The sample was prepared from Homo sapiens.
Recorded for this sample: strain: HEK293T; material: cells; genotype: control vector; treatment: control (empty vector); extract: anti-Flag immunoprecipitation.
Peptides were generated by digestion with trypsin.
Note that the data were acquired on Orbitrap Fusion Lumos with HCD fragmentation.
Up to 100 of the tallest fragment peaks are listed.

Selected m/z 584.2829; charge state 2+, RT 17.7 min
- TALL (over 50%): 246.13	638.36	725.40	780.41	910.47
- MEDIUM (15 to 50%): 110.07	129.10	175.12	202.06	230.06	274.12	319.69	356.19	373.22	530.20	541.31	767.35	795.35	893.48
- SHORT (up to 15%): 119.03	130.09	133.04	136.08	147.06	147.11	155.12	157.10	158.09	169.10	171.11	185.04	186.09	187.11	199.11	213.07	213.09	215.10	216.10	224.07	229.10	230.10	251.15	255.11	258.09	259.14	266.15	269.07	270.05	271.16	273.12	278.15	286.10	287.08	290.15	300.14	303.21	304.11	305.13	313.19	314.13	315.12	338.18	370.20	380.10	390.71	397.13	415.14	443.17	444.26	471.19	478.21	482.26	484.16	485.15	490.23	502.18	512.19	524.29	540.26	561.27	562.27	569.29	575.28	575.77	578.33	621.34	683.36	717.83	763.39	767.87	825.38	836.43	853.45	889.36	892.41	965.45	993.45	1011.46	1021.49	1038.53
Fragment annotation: no ion series assigned
Plausible peptides: unidentified